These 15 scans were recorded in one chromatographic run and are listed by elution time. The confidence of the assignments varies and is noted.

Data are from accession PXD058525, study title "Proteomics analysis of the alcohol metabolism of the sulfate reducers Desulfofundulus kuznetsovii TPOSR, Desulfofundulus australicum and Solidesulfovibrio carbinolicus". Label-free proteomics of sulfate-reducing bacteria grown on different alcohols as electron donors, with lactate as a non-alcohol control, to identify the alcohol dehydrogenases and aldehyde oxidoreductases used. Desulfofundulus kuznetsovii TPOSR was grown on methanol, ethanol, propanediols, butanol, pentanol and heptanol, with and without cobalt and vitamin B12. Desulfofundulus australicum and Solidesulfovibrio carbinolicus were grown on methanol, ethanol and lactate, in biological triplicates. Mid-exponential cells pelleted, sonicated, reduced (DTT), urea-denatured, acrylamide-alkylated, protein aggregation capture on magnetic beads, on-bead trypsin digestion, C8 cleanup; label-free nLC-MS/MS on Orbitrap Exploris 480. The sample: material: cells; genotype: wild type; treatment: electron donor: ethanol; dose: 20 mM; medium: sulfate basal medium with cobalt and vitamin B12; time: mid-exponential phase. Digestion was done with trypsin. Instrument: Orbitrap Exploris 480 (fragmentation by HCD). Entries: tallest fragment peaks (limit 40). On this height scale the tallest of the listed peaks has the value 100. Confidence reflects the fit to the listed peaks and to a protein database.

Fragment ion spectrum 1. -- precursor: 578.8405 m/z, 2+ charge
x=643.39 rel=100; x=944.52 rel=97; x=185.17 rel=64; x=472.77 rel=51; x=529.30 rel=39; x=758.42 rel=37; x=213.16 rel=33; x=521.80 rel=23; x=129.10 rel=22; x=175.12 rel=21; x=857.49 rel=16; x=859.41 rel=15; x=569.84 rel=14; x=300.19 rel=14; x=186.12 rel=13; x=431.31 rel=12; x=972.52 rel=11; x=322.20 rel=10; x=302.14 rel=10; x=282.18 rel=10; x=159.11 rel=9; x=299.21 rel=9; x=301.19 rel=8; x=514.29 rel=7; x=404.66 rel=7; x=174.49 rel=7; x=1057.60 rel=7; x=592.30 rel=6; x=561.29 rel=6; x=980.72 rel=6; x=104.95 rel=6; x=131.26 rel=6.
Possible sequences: no confident match

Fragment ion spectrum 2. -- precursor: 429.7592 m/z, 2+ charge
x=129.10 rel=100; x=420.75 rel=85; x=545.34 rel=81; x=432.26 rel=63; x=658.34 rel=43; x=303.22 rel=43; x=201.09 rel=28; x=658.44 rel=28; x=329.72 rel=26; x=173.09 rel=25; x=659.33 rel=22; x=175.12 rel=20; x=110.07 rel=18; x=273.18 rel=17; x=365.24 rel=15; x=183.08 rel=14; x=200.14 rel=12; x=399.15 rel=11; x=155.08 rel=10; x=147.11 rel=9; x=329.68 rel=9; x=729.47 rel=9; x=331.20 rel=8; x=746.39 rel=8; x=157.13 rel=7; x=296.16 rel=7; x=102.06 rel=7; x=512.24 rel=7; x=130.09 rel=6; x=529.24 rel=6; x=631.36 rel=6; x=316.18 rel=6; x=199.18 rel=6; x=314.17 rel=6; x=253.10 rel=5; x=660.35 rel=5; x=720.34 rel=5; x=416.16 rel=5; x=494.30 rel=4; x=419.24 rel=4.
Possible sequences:
1) EALLEKR (confidence 90%)
Fragment ions: 175.12 (y1) | 303.22 (y2) | 432.26 (y3) | 545.34 (y4) | 273.18 (y4++) | 329.72 (y5++) | 729.47 (y6) | 365.24 (y6++) | 201.09 (b2) | 314.17 (b3) | 183.08 (b2-H2O) | 296.16 (b3-H2O) | 102.06 (a1) | 173.09 (a2) | 420.75 (prec-H2O++)

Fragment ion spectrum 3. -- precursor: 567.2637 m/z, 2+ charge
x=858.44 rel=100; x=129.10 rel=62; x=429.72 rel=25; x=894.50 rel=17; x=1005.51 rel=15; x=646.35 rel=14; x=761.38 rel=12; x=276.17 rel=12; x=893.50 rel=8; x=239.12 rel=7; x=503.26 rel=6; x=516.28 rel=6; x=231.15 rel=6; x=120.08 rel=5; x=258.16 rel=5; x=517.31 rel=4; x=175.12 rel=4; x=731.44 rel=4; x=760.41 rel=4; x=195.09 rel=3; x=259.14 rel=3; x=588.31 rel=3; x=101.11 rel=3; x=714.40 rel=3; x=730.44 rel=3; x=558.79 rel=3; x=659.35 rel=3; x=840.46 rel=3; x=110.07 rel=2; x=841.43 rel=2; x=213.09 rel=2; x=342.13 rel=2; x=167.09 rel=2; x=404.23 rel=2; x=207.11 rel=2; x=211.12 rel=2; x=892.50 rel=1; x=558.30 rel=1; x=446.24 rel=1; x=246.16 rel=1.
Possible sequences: no reliable match
A peptide near this m/z would explain some peaks: KFPDELQTR (2+, m/z 567.30): 175.12 (y1) | 276.17 (b2) | 404.23 (y3) | 517.31 (y4) | 646.35 (y5) | 761.38 (y6) | 858.44 (b7) | 1005.51 (y8)

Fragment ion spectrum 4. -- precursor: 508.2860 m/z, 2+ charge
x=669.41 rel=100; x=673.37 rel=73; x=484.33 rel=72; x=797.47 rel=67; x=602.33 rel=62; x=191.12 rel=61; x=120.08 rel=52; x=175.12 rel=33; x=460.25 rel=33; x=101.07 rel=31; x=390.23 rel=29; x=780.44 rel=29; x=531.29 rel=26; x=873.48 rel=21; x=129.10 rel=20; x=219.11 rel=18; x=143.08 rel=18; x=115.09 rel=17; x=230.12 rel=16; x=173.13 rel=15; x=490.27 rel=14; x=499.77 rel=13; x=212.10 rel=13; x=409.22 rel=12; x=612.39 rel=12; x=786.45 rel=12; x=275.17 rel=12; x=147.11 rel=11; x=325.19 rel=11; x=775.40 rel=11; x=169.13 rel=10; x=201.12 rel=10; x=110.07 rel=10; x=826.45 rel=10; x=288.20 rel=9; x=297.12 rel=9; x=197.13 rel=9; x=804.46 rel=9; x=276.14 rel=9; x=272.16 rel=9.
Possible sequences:
1) AASLAAAGLDR (confidence 99%)
Fragment ions: 175.12 (y1) | 460.25 (y4) | 531.29 (y5) | 602.33 (y6) | 673.37 (y7) | 786.45 (y8) | 873.48 (y9) | 143.08 (b2) | 230.12 (b3) | 212.10 (b3-H2O) | 325.19 (b4-H2O) | 115.09 (a2) | 499.77 (prec-NH3++)
Further peaks fit a co-eluting peptide: AFQGQPVLR (2+, m/z 508.29): 219.11 (b2) | 288.20 (y2) | 484.33 (y4) | 612.39 (y5) | 669.41 (y6) | 797.47 (y7)

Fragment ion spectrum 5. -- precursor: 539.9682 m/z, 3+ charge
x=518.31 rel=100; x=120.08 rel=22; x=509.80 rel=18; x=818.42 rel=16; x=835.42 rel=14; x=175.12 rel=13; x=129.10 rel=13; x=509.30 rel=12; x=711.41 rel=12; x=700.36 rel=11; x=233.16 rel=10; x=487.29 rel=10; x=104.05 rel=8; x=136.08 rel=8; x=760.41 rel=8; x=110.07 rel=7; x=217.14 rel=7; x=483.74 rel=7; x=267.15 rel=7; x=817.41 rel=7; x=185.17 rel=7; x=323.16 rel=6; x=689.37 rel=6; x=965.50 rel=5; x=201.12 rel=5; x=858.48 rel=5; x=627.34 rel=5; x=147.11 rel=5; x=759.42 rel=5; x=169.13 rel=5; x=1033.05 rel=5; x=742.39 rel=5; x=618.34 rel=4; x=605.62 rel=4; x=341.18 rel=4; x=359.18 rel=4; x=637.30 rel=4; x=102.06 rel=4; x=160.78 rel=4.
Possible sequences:
1) VDRVVAAFAAMPDKK (confidence 90%)
Fragment ions: 147.11 (y1) | 487.29 (y4) | 689.37 (y6) | 760.41 (y7) | 711.41 (b7) | 858.48 (b8) | 129.10 (y1-H2O) | 742.39 (y7-H2O) | 104.05 (immonium M) | 120.08 (immonium F)

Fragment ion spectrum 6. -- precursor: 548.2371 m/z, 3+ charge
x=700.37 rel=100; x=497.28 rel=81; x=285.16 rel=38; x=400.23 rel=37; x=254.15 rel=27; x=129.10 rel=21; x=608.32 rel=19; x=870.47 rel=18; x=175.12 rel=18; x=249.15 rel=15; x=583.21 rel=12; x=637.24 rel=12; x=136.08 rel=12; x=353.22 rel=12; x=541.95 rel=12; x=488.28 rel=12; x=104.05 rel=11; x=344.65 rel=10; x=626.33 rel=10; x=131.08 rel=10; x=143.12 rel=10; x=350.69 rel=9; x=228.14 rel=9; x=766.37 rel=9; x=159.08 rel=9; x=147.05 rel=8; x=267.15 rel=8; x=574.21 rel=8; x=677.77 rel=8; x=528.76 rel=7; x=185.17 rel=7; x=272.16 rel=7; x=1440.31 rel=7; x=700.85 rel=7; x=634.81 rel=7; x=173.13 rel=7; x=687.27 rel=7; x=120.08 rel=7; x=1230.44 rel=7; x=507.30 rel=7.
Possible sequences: no confident match

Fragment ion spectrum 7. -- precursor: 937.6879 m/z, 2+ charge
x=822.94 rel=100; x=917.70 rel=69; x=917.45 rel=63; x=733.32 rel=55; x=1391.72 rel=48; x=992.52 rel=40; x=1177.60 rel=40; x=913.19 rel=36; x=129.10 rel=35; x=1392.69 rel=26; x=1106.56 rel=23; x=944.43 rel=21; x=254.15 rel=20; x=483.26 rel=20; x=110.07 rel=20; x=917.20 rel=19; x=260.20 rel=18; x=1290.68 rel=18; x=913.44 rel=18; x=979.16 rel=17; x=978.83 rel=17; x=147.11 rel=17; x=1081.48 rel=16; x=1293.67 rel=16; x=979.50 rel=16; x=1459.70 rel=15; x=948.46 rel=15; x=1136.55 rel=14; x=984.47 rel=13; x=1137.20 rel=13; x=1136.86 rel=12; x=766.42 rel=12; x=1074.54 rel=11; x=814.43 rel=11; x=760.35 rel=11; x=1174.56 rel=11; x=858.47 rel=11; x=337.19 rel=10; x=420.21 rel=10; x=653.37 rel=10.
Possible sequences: unassigned

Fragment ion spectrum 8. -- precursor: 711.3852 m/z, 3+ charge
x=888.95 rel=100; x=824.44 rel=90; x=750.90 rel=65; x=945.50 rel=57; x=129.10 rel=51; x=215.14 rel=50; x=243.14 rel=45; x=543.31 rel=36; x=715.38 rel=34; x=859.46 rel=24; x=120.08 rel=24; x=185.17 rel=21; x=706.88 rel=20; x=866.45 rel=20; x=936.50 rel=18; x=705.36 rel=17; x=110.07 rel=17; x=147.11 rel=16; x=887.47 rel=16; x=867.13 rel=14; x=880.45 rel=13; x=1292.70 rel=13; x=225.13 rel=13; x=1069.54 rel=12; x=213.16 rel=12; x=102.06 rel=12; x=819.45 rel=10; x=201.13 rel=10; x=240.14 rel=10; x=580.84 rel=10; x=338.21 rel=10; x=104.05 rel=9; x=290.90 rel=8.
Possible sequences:
1) ELIEFAQTDALTQLNNRR (confidence 90%)
Fragment ions: 543.31 (y9++) | 715.38 (y12++) | 750.90 (y13++) | 824.44 (y14++) | 888.95 (y15++) | 945.50 (y16++) | 243.14 (b2) | 706.88 (y12-NH3++) | 880.45 (y15-NH3++) | 936.50 (y16-H2O++) | 225.13 (b2-H2O) | 338.21 (b3-H2O) | 102.06 (a1) | 215.14 (a2) | 120.08 (immonium F)

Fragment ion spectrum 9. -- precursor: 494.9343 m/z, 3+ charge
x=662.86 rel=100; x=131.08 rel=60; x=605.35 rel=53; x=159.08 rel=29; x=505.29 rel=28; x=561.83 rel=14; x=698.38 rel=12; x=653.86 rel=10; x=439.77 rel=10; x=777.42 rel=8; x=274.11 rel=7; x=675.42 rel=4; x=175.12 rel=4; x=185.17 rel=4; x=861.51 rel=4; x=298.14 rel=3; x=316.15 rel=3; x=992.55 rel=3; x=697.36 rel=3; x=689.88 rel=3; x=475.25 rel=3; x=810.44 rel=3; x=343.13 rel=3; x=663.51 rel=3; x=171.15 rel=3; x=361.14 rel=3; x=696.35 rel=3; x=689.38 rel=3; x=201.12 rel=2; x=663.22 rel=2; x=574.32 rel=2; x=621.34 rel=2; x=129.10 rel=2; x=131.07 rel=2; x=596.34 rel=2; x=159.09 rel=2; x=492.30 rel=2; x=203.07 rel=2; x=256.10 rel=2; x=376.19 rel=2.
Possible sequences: unidentified

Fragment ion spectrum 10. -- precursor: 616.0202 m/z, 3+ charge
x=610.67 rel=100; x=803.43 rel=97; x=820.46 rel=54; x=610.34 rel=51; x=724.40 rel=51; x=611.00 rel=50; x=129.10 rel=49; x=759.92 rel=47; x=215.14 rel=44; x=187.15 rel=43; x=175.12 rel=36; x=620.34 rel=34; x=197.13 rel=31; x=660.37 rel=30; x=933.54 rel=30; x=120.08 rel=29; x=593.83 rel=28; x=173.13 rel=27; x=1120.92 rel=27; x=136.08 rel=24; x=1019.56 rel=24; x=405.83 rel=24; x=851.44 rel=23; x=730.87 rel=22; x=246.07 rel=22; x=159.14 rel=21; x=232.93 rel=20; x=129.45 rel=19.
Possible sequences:
1) LTLAETVNALTVTSEKR (confidence 90%)
Fragment ions: 175.12 (y1) | 620.34 (y5) | 820.46 (y7) | 933.54 (y8) | 724.40 (y13++) | 759.92 (y14++) | 215.14 (b2) | 803.43 (y7-NH3) | 197.13 (b2-H2O) | 187.15 (a2) | 610.34 (prec-NH3+++) | 610.67 (prec-NH3+++ 13C)

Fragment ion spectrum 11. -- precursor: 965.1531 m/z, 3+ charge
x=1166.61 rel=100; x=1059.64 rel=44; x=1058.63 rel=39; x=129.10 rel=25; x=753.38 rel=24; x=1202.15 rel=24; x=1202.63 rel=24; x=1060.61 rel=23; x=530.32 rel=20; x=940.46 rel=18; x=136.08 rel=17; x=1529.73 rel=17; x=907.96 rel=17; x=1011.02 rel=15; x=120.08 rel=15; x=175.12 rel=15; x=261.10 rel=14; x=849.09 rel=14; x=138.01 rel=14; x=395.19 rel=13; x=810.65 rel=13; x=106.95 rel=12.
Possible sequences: no peptide assigned

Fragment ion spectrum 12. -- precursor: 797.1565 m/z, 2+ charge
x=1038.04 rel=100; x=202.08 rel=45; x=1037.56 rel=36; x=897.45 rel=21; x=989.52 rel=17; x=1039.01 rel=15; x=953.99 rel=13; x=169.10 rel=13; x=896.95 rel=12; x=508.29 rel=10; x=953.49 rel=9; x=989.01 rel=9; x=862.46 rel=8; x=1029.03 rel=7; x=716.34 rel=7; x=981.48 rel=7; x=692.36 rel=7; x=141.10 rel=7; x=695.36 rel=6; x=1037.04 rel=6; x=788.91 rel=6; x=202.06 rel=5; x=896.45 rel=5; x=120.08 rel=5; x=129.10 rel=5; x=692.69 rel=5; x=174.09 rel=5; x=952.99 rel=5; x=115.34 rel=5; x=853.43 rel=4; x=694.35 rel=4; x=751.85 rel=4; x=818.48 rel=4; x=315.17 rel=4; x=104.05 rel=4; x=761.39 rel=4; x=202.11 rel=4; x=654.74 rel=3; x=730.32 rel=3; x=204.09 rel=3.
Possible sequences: not identified

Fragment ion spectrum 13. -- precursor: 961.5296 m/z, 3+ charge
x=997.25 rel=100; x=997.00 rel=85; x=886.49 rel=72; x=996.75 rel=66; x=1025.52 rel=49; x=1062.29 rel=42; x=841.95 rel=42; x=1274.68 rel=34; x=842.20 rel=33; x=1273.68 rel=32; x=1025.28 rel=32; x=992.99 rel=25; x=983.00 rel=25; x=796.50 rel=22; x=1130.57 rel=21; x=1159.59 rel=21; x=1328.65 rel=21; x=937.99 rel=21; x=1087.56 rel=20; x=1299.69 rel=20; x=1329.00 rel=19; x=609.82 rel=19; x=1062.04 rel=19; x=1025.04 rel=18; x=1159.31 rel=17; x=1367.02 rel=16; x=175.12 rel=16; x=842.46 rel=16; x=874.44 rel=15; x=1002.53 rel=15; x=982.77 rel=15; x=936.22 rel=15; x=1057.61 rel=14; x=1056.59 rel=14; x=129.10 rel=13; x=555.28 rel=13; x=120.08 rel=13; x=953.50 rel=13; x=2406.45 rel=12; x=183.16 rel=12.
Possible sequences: no peptide assigned

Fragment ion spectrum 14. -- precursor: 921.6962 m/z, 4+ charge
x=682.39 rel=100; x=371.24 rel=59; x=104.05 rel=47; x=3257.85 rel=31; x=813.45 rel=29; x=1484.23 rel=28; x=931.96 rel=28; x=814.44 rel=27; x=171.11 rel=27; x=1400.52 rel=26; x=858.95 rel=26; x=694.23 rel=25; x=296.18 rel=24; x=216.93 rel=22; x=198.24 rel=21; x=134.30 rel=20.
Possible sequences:
1) IGAAFGSYGWSGEAVKDIAGWLGEMGMEMPVDPVR (confidence 60%)
Fragment ions: 371.24 (y3) | 682.39 (y6) | 171.11 (b2) | 931.96 (b19-H2O++) | 104.05 (immonium M)

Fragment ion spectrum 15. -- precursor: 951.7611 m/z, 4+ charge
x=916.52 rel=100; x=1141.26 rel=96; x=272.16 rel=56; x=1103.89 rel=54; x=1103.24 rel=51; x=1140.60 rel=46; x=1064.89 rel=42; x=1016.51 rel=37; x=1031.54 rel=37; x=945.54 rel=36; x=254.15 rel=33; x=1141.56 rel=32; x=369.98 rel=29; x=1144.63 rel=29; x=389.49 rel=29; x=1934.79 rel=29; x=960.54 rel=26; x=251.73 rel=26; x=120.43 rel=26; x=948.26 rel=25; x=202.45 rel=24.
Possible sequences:
1) IGTLLDMTMVDLEKVLYFDSYLVLDPKDTNLTK (confidence 60%)
Fragment ions: 916.52 (y8) | 1031.54 (y9) | 1144.63 (y10) | 1140.60 (y29+++) | 272.16 (b3) | 254.15 (b3-H2O)